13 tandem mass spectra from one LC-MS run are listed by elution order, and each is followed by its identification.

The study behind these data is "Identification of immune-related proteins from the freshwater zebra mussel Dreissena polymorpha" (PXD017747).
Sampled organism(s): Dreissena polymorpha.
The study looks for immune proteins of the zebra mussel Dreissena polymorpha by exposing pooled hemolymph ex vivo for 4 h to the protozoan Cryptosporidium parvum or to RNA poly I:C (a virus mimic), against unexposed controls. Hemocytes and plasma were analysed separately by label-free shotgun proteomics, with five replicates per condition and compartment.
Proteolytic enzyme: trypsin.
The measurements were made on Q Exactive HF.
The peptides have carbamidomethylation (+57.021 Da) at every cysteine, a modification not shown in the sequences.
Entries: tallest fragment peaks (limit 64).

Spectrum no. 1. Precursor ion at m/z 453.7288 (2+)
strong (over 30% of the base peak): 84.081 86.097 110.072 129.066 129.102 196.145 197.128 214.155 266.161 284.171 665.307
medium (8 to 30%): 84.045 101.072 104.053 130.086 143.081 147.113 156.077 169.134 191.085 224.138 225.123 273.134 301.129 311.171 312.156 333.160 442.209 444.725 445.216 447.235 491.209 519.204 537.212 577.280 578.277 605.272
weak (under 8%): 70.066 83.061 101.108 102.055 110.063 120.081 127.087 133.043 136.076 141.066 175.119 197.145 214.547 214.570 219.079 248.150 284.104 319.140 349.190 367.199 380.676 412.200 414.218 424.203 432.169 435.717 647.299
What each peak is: 147.113 (y1 +K); 284.171 (y2 +H); 447.235 (y3 +Y); 578.277 (y4 +M); 665.307 (y5 +S); 333.160 (y5^2+); 380.676 (b6^2+); 129.102 (y1-H2O); 130.086 (y1-NH3); 266.161 (y2-H2O); 647.299 (y5-H2O); 224.138 (b2-H2O); 225.123 (b2-NH3); 311.171 (b3-H2O); 312.156 (b3-NH3); 442.209 (b4-H2O); 605.272 (b5-H2O); 101.072 (a1); 214.155 (a2); 444.725 (p-H2O^2+); 445.216 (p-NH3^2+); 191.085 (internal-SM-CO); 219.079 (internal-SM); 273.134 (internal-YH-CO); 301.129 (internal-YH); 432.169 (internal-MYH); 519.204 (internal-SMYH); 84.045 (Imm-Q-NH3); 84.081 (Imm-K-NH3); 86.097 (Imm-L/I); 101.108 (Imm-K); 104.053 (Imm-M); 110.072 (Imm-H); 136.076 (Imm-Y)
Candidates, best first: {"QISMYHK": 0.99}

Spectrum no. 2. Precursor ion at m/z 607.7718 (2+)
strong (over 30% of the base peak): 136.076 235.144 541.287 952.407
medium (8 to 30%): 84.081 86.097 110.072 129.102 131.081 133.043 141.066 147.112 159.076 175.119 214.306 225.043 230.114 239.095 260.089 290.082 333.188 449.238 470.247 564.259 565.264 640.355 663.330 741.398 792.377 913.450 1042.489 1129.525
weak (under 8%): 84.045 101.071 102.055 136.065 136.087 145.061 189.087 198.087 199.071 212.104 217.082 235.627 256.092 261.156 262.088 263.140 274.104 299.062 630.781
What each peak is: 147.112 (y1 +K); 261.156 (y2 +N); 449.238 (y4 +ST); 564.259 (y5 +D); 663.330 (y6 +V); 792.377 (y7 +E); 952.407 (y8 +C); 263.140 (b2 +VY); 129.102 (y1-H2O); 235.144 (a2); 84.045 (Imm-E-H2O); 84.081 (Imm-K-NH3); 102.055 (Imm-E); 133.043 (Imm-C(cam)); 136.076 (Imm-Y)
Candidates, best first: {"VYCEVDSTNK": 0.99}

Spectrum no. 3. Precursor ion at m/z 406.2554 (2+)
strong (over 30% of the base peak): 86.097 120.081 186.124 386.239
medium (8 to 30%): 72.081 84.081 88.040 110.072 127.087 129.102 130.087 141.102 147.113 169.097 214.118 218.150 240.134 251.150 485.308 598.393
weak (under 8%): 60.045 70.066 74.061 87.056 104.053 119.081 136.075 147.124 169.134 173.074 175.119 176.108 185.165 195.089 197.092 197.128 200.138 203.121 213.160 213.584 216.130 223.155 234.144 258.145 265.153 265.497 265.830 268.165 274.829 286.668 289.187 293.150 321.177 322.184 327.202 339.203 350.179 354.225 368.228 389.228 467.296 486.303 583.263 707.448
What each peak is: 147.113 (y1 +K); 218.150 (y2 +A); 289.187 (y3 +A); 386.239 (y4 +P); 485.308 (y5 +V); 598.393 (y6 +I); 214.118 (b2 +NV); 327.202 (b3 +I); 129.102 (y1-H2O); 130.087 (y1-NH3); 200.138 (y2-H2O); 368.228 (y4-H2O); 197.092 (b2-NH3); 87.056 (a1); 186.124 (a2); 141.102 (internal-PA-CO); 169.097 (internal-PA); 169.134 (internal-VP-CO); 185.165 (internal-VI-CO); 197.128 (internal-VP); 213.160 (internal-VI); 240.134 (internal-PAA); 268.165 (internal-VPA); 339.203 (internal-VPAA); 70.066 (Imm-P); 72.081 (Imm-V); 84.081 (Imm-K-NH3); 86.097 (Imm-L/I)
Candidates, best first: {"NVIVPAAK": 0.99}

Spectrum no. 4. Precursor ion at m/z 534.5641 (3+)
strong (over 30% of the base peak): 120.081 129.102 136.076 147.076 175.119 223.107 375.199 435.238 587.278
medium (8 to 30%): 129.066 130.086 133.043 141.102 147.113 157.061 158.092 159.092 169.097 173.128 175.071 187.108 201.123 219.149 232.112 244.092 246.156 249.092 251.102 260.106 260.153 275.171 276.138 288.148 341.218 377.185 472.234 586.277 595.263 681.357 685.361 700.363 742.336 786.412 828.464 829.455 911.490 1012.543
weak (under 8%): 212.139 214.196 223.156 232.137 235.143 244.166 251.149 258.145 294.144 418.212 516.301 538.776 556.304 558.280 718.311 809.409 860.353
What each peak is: 175.119 (y1 +R); 435.238 (y3 +PY); 595.263 (y4 +C); 742.336 (y5 +F); 288.148 (b2 +RM); 472.234 (b4 +PS); 586.277 (b5 +N); 860.353 (b7 +CN); 158.092 (y1-NH3); 418.212 (y3-NH3); 260.153 (a2); 558.280 (a5); 120.081 (Imm-F); 133.043 (Imm-C(cam)); 136.076 (Imm-Y)
Candidates, best first: {"RMPSNCNFCPYR": 0.99}

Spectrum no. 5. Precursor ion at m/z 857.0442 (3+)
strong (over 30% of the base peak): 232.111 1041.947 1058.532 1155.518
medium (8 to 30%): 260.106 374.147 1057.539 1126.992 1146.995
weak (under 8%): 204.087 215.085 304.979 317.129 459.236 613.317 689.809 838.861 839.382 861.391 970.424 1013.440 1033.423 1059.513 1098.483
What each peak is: 689.809 (y11^2+); 861.391 (y14^2+ +LTE); 1013.440 (y17^2+ +SGC); 1041.947 (y18^2+ +G); 1098.483 (y19^2+ +I); 1126.992 (y20^2+ +G); 1155.518 (y21^2+ +G); 260.106 (b2 +CV); 317.129 (b3 +G); 374.147 (b4 +G); 613.317 (y5-NH3); 1033.423 (y18-NH3^2+); 1146.995 (y21-NH3^2+); 232.111 (a2)
Candidates, best first: {"CVGGIGSGCLTESCNQCVANNRR": 0.90}

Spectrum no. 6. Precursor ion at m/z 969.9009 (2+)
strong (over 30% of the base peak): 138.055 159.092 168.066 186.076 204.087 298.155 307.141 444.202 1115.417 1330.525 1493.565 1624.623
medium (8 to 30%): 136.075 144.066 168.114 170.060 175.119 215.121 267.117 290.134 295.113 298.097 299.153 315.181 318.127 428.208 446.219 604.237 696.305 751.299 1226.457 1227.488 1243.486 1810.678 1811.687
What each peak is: 307.141 (y2 +CK); 444.202 (y3 +H); 604.237 (y4 +C); 751.299 (y5 +F); 1115.417 (y8 +FGC); 1243.486 (y9 +Q); 1330.525 (y10 +S); 1493.565 (y11 +Y); 1624.623 (y12 +M); 1810.678 (y13 +W); 315.181 (b2 +KW); 446.219 (b3 +M); 696.305 (b5 +YS); 1226.457 (y9-NH3); 298.155 (b2-NH3); 428.208 (b3-H2O); 267.117 (internal-MY-CO); 290.134 (internal-WM-CO); 295.113 (internal-MY); 298.097 (internal-CH); 318.127 (internal-WM); 136.075 (Imm-Y); 159.092 (Imm-W); 1811.687 (y13 13C)
Candidates, best first: {"KWMYSQFGCFCHCK": 0.99}

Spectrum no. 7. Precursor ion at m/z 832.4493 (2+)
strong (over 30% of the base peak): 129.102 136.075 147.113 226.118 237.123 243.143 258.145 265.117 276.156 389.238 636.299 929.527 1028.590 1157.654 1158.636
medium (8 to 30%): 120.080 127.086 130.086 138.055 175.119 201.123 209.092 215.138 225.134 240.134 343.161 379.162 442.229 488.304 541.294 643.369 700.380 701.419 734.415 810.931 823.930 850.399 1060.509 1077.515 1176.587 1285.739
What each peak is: 147.113 (y1 +K); 276.156 (y2 +E); 389.238 (y3 +I); 488.304 (y4 +V); 701.419 (y6 +NV); 929.527 (y8 +DL); 1028.590 (y9 +V); 1157.654 (y10 +E); 1285.739 (y11 +K); 643.369 (y11^2+); 700.380 (y12^2+ +N); 265.117 (b2 +TY); 379.162 (b3 +N); 636.299 (b5 +KE); 850.399 (b7 +VD); 1077.515 (b9 +LN); 1176.587 (b10 +V); 129.102 (y1-H2O); 130.086 (y1-NH3); 258.145 (y2-H2O); 1060.509 (b9-NH3); 237.123 (a2); 823.930 (p-NH3^2+); 243.143 (internal-NK); 343.161 (internal-DLN); 442.229 (internal-VDLN); 136.075 (Imm-Y)
Candidates, best first: {"TYNKEVDLNVVIEK": 0.99}

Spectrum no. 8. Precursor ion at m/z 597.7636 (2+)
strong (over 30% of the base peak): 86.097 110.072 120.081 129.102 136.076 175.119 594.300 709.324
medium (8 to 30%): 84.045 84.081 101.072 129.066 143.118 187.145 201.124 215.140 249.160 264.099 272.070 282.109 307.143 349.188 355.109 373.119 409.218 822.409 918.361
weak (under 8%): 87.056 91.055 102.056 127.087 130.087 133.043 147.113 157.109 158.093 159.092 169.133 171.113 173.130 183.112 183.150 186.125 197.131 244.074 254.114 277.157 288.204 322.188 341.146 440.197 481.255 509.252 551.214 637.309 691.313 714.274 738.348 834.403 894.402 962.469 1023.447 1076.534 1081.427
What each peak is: 175.119 (y1 +R); 322.188 (y2 +F); 409.218 (y3 +S); 594.300 (y5 +GQ); 709.324 (y6 +D); 822.409 (y7 +I); 272.070 (b2 +[Gln->pyro-Glu]-QC); 373.119 (b3 +T); 157.109 (y1-H2O); 158.093 (y1-NH3); 691.313 (y6-H2O); 355.109 (b3-H2O); 84.045 (a1); 244.074 (a2); 86.097 (Imm-L/I); 101.072 (Imm-Q); 120.081 (Imm-F); 133.043 (Imm-C(cam))
Candidates, best first: {"[Gln->pyro-Glu]-QCTIDGQSFR": 0.99}

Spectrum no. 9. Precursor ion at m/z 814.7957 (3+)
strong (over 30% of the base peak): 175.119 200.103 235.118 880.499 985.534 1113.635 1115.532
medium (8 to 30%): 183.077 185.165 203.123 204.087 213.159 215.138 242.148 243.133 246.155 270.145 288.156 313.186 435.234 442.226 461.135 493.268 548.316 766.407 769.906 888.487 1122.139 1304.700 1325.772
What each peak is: 888.487 (y9); 985.534 (y10 +P); 493.268 (y10^2+); 1113.635 (y11 +K); 1325.772 (y13 +IV); 880.499 (y17^2+); 1122.139 (y21^2+); 200.103 (b2 +AQ); 313.186 (b3 +L); 442.226 (b4 +E); 548.316 (y11-H2O^2+); 183.077 (b2-NH3); 185.165 (internal-VI-CO); 213.159 (internal-VI); 215.138 (internal-LT); 235.118 (internal-PH); 242.148 (internal-QL); 243.133 (internal-LE); 435.234 (internal-PHTV)
Candidates, best first: {"AQLELQPHTVIVKPGDAANLTVK": 0.90}

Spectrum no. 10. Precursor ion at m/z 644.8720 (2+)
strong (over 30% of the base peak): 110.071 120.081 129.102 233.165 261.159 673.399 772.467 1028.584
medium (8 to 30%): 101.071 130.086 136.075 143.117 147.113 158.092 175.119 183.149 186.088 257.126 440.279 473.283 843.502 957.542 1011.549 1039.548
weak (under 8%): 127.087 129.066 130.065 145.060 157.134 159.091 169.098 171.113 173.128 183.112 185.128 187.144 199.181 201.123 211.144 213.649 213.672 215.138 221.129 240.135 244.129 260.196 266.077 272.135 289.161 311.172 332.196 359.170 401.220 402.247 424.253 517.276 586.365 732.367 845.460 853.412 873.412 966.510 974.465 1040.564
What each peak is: 175.119 (y1 +R); 289.161 (y2 +N); 402.247 (y3 +I); 473.283 (y4 +A); 586.365 (y5 +L); 673.399 (y6 +S); 772.467 (y7 +V); 843.502 (y8 +A); 957.542 (y9 +N); 1028.584 (y10 +A); 261.159 (b2 +FI); 332.196 (b3 +A); 517.276 (b5 +NA); 158.092 (y1-NH3); 272.135 (y2-NH3); 1011.549 (y10-NH3); 233.165 (a2); 143.117 (internal-AV-CO); 157.134 (internal-IA-CO); 171.113 (internal-AV); 173.128 (internal-SL-CO); 183.112 (internal-SL-H2O); 185.128 (internal-IA); 186.088 (internal-AN); 201.123 (internal-SL); 257.126 (internal-ANA); 120.081 (Imm-F)
Candidates, best first: {"FIANAVSLAINR": 0.99}

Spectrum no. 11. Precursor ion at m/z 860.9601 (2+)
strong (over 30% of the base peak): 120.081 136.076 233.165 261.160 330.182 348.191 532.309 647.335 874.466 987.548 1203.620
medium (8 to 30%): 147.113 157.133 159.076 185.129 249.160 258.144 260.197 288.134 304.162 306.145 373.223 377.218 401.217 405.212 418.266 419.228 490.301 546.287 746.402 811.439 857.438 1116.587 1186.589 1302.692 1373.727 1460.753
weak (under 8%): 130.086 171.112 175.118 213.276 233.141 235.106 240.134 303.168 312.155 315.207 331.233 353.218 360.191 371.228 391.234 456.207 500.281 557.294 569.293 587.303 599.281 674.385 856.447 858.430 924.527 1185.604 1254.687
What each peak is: 147.113 (y1 +K); 260.197 (y2 +L); 331.233 (y3 +A); 418.266 (y4 +S); 532.309 (y5 +N); 647.335 (y6 +D); 746.402 (y7 +V); 874.466 (y8 +Q); 987.548 (y9 +I); 1116.587 (y10 +E); 1203.620 (y11 +S); 1302.692 (y12 +V); 1373.727 (y13 +A); 1460.753 (y14 +S); 261.160 (b2 +LF); 348.191 (b3 +S); 419.228 (b4 +A); 130.086 (y1-NH3); 856.447 (y8-H2O); 857.438 (y8-NH3); 1185.604 (y11-H2O); 1186.589 (y11-NH3); 330.182 (b3-H2O); 401.217 (b4-H2O); 500.281 (b5-H2O); 233.165 (a2); 391.234 (a4); 159.076 (internal-SA); 171.112 (internal-AV); 235.106 (internal-FS); 240.134 (internal-SAV-H2O); 258.144 (internal-SAV); 288.134 (internal-FSA-H2O); 306.145 (internal-FSA); 405.212 (internal-FSAV); 120.081 (Imm-F)
Candidates, best first: {"LFSAVSEIQVDNSALK": 0.99}
Likely also present: AIYICDGSQDEATEVIHKLEER/3 at m/z 859.42, with 175.118 (y1); 185.129 (b2); 304.162 (y2); 546.287 (y4); 674.385 (y5); 811.439 (y6); 924.527 (y7)

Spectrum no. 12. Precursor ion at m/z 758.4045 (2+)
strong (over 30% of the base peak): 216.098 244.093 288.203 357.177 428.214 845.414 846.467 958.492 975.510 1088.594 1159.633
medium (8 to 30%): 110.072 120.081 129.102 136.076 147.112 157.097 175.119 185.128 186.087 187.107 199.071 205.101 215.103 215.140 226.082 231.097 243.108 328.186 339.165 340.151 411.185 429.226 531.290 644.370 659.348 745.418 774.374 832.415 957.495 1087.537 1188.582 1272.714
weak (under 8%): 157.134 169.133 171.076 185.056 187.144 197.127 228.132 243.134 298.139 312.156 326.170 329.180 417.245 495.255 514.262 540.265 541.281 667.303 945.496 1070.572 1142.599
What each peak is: 175.119 (y1 +R); 288.203 (y2 +I); 417.245 (y3 +E); 531.290 (y4 +N); 644.370 (y5 +L); 745.418 (y6 +T); 846.467 (y7 +T); 975.510 (y8 +E); 1088.594 (y9 +L); 1159.633 (y10 +A); 1272.714 (y11 +L); 244.093 (b2 +NE); 357.177 (b3 +L); 428.214 (b4 +A); 514.262 (y4-NH3); 957.495 (y8-H2O); 958.492 (y8-NH3); 1142.599 (y10-NH3); 226.082 (b2-H2O); 339.165 (b3-H2O); 340.151 (b3-NH3); 411.185 (b4-NH3); 216.098 (a2); 329.180 (a3); 157.134 (internal-LA-CO); 185.128 (internal-LA); 187.144 (internal-TL-CO); 197.127 (internal-TL-H2O); 215.140 (internal-TL); 228.132 (internal-LN); 231.097 (internal-ET); 243.134 (internal-EL)
Candidates, best first: {"NELALETTLNEIR": 0.99}
Likely also present: DVITEIADNQEIR/2 at m/z 758.38, with 215.103 (b2); 328.186 (b3); 659.348 (y5); 774.374 (y6); 845.414 (y7); 1087.537 (y9); 1188.582 (y10)

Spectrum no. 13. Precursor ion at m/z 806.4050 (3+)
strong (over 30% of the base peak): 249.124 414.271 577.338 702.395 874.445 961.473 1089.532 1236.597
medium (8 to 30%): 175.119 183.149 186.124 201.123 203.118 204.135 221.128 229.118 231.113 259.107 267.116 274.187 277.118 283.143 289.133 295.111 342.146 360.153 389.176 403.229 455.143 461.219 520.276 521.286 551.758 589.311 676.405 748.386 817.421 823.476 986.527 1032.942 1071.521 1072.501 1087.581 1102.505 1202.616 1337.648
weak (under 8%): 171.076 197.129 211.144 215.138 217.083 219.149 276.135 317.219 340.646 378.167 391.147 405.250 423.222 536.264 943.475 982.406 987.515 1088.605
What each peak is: 204.135 (y2 +GK); 317.219 (y3 +I); 414.271 (y4 +P); 577.338 (y5 +Y); 676.405 (y6 +V); 823.476 (y7 +F); 986.527 (y8 +Y); 1087.581 (y9 +T); 1202.616 (y10 +D); 295.111 (b2 +M[Oxidation]F); 455.143 (b3 +C); 340.646 (b5^2+ +KP); 389.176 (b6^2+ +P); 1102.505 (b9 +PID); 551.758 (b9^2+); 186.124 (y2-H2O); 231.113 (b2-CH4SO); 391.147 (b3-CH4SO); 267.116 (a2); 405.250 (internal-PPPI); 423.222 (internal-PPID); 520.276 (internal-PPPID)
Candidates, best first: {"M[Oxidation]FCKPPPIDLDTYFVYPIGK": 0.99}
Likely also present: EFTFQSGDLWEVR/2 at m/z 807.38, with 175.119 (y1); 274.187 (y2); 277.118 (b2); 378.167 (b3); 403.229 (y3); 589.311 (y4); 702.395 (y5); 817.421 (y6); 874.445 (y7); 961.473 (y8); 1089.532 (y9); 1236.597 (y10); 1337.648 (y11)